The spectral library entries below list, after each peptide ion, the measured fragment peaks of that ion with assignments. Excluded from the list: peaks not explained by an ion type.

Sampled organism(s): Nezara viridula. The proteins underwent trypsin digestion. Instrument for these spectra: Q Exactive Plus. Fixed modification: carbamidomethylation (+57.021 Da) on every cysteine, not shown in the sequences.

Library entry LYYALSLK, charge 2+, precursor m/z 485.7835
84.081;44 = imm K-NH3
86.097;1000 = imm L/I
129.102;76 = y1-H2O
130.087;34 = y1-NH3
136.075;810 = imm Y
147.113;103 = y1
201.123;22 = LS internal
207.112;27 = YA-CO internal
235.107;82 = YA internal
249.159;699 = a2
260.197;67 = y2
272.160;26 = ALS internal
277.154;131 = b2
299.139;25 = YY-CO internal
327.133;24 = YY internal
347.228;151 = y3
348.191;35 = YAL internal
398.170;34 = YYA internal
435.223;65 = YALS internal
460.312;85 = y4
531.349;152 = y5
694.412;550 = y6
857.473;139 = y7
Confidence: 99%

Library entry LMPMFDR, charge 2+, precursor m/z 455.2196
70.066;444 = imm P
86.097;1000 = imm L/I
104.053;61 = imm M
120.081;88 = imm F
175.119;232 = y1
201.105;187 = MP-CO internal
217.136;596 = a2
229.100;89 = MP internal
245.131;124 = b2
333.156;946 = y5 2+
437.213;287 = y3
568.254;279 = y4
665.306;805 = y5
Confidence: 95%

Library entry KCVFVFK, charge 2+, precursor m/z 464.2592
72.081;532 = imm V
84.081;1000 = imm K-NH3
120.081;441 = imm F
129.102;804 = y1-H2O
130.086;224 = y1-NH3
147.113;393 = y1
294.181;194 = y2
407.174;141 = CVF internal
455.749;236 = prec-NH3 2+
634.338;85 = b5
639.386;81 = y5
799.419;187 = y6
Confidence: 99%

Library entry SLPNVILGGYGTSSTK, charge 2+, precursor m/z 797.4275
173.128;212 = a2
201.123;51 = b2
212.102;648 = PN internal
311.170;772 = PNV internal
394.206;56 = b4-H2O
422.224;68 = y4
424.255;386 = LPNV internal
493.274;145 = b5-H2O
511.287;105 = b5
537.338;137 = PNVIL internal
580.291;107 = y6
606.361;65 = b6-H2O
688.856;56 = y14-NH3 2+
697.368;466 = y14 2+
743.350;91 = y7
800.378;185 = y8
839.389;28 = y9-H2O
857.397;1000 = y9
952.471;52 = y10-H2O
970.481;892 = y10
1083.566;675 = y11
1182.624;182 = y12
1296.675;87 = y13
1393.728;134 = y14
Confidence: 99%

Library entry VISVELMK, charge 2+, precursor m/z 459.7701
72.081;518 = imm V
84.081;27 = imm K-NH3
86.097;885 = imm L/I
104.053;47 = imm M
129.102;56 = y1-H2O
130.086;31 = y1-NH3
147.113;98 = y1
159.112;34 = SV-CO internal
173.128;134 = IS-CO internal
185.165;1000 = a2
187.107;71 = SV internal
201.123;49 = IS internal
213.159;191 = b2
243.133;35 = EL internal
278.152;129 = y2
316.150;159 = SVE internal
391.236;85 = y3
429.233;147 = ISVE internal
520.279;73 = y4
619.348;50 = y5
706.379;745 = y6
819.462;79 = y7
Confidence: 99%

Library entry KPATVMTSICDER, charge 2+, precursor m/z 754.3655
169.097;72 = PA internal
175.119;157 = y1
209.128;46 = b2-NH3
226.155;218 = b2
252.135;61 = PAT-H2O internal
270.144;157 = PAT internal
279.181;202 = b3-H2O
297.192;154 = b3
304.161;1000 = y2
369.211;50 = PATV internal
380.229;63 = b4-H2O
398.239;56 = b4
479.298;64 = b5-H2O
497.309;186 = b5
628.349;57 = b6
690.318;335 = y12 2+
729.397;44 = b7
745.361;903 = prec-H2O 2+
779.333;190 = y6
880.381;473 = y7
1011.420;600 = y8
1110.490;332 = y9
1186.549;42 = b11-H2O
1204.570;334 = b11
1211.532;453 = y10
1282.577;443 = y11
1379.621;551 = y12
Confidence: 99%